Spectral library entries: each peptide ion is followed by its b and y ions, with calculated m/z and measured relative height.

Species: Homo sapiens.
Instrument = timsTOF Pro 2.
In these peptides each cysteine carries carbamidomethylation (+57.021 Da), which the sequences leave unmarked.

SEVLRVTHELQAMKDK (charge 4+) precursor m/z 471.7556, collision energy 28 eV
217.082 78 b2
316.150 40 b3
360.689 64 y6(2+)
390.235 57 y3
521.275 55 y4
526.280 83 b9(2+)
550.282 100 y9(2+)
582.822 99 b10(2+)
592.312 55 y5
600.806 84 y10(2+)
646.852 65 b11(2+)
682.370 71 b12(2+)
684.404 50 b6
720.371 50 y6
784.932 22 y13(2+)
785.452 50 b7
833.455 55 y7
834.467 74 y14(2+)
922.510 24 b8
962.498 55 y8
1099.556 35 y9

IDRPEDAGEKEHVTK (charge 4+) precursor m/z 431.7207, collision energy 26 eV
248.160 48 y2
464.248 64 y8(2+)
484.288 13 y4
499.767 64 y9(2+)
557.280 46 y10(2+)
613.330 37 y5
726.342 25 b6
741.425 100 y6
927.489 35 y8

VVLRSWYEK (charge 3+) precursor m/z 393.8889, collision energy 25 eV
276.155 64 y2
434.719 100 y6(2+)
439.219 47 y3
491.261 87 y7(2+)
540.795 81 y8(2+)
712.330 58 y5
868.431 54 y6
981.515 36 y7

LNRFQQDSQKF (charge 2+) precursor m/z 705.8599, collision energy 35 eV
294.181 51 y2
384.235 88 b3
422.240 58 y3
509.272 71 y4
531.304 43 b4
624.299 52 y5
659.362 70 b5
787.421 70 b6
880.416 100 y7
902.448 40 b7
989.480 69 b8
1117.538 72 b9

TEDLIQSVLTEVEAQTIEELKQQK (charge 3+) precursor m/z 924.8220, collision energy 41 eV
346.124 100 b3
403.230 24 y3
459.209 58 b4
531.325 34 y4
572.293 50 b5
658.364 61 y11(2+)
700.351 46 b6
773.452 38 y6
787.383 53 b7
836.941 52 y14(2+)
886.452 29 b8
887.465 67 y15(2+)
902.494 36 y7
944.007 77 y16(2+)
993.541 29 y17(2+)
999.536 52 b9
1015.578 24 y8
1037.057 50 y18(2+)
1100.583 43 b10
1101.087 57 y19(2+)
1116.626 52 y9
1157.629 42 y20(2+)
1185.618 62 b21(2+)
1214.171 28 y21(2+)
1271.684 48 y22(2+)
1313.677 33 b23(2+)
1444.764 13 y12

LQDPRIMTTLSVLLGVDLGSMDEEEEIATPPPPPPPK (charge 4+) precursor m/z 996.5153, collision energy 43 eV
341.218 36 y3
357.177 54 b3
413.745 77 y8(2+)
438.271 52 y4
454.230 57 b4
499.787 5 y10(2+)
528.779 22 b9(2+)
535.324 28 y5
628.837 51 b11(2+)
632.377 47 y6
678.371 52 b12(2+)
729.429 33 y7
734.913 62 b13(2+)
749.893 63 y14(2+)
791.455 75 b14(2+)
819.966 48 b15(2+)
826.482 100 y8
869.500 82 b16(2+)
927.014 45 b17(2+)
927.530 57 y9
937.448 21 y17(2+)
955.503 28 b8
980.964 60 y18(2+)
983.556 57 b18(2+)
998.567 29 y10
1009.475 35 y19(2+)
1012.066 59 b19(2+)
1055.583 59 b20(2+)
1056.551 11 b9
1066.017 31 y20(2+)
1111.651 38 y11
1121.103 47 b21(2+)
1123.530 83 y21(2+)
1169.635 28 b10
1173.064 38 y22(2+)
1178.616 65 b22(2+)
1201.575 65 y23(2+)
1240.694 63 y12
1243.137 53 b23(2+)
1256.667 27 b11
1258.117 63 y24(2+)
1314.659 20 y25(2+)
1355.735 49 b12
1369.736 43 y13
1436.701 50 b26(2+)
1468.819 35 b13
1498.779 30 y14
1579.286 45 b29(2+)
1581.903 9 b14
1627.821 28 y15
1638.925 71 b15

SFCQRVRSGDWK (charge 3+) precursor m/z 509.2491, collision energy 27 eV
235.108 1 b2
333.192 20 y2
340.153 2 b5(2+)
374.690 1 y6(2+)
395.138 2 b3
424.225 2 y7(2+)
448.219 1 y3
467.737 1 b7(2+)
502.275 2 y8(2+)
505.241 1 y4
511.253 3 b8(2+)
523.197 1 b4
539.764 1 b9(2+)
566.305 3 y9(2+)
592.273 2 y5
597.278 100 b10(2+)
646.320 5 y10(2+)
679.298 2 b5
690.317 14 b11(2+)
719.854 1 y11(2+)
778.366 1 b6
847.442 1 y7
934.468 1 b7

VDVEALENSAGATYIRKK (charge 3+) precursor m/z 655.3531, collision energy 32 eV
314.171 29 b3
431.309 7 y3
443.214 18 b4
468.785 37 y8(2+)
514.251 23 b5
544.393 10 y4
547.819 36 y10(2+)
604.841 45 y11(2+)
627.335 20 b6
669.362 31 y12(2+)
707.456 25 y5
725.904 65 y13(2+)
756.377 16 b7
761.423 100 y14(2+)
808.504 33 y6
825.944 77 y15(2+)
845.426 27 b16(2+)
870.420 6 b8
875.478 56 y16(2+)
879.541 20 y7
932.992 93 y17(2+)
936.562 25 y8
957.452 17 b9
1007.600 19 y9
1085.511 19 b11
1094.632 28 y10
1208.675 16 y11
1337.717 21 y12

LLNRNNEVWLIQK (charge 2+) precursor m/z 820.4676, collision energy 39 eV
275.171 49 y2
388.255 100 y3
501.340 31 y4
687.419 34 y5
725.405 36 b6
915.530 29 y7
953.516 31 b8
1139.596 38 b9
1252.680 9 b10
1365.764 22 b11

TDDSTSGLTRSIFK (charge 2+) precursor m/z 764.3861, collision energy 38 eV
294.181 100 y2
607.221 59 b6
664.242 95 b7
751.446 41 y6
864.530 48 y7
921.552 98 y8
1008.584 77 y9
1109.631 62 y10
1121.507 67 b11
1196.663 43 y11
1234.591 44 b12
1426.717 43 y13

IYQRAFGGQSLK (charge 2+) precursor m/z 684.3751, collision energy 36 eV
260.197 74 y2
347.229 100 y3
405.213 62 b3
475.287 51 y4
532.309 44 y5
561.314 47 b4
589.330 46 y6
632.352 38 b5
736.399 39 y7
779.420 13 b6
807.436 52 y8
836.441 55 b7
893.463 41 b8
963.537 35 y9
1021.521 25 b9
1091.596 42 y10
1108.553 45 b10
1221.637 29 b11
1254.659 31 y11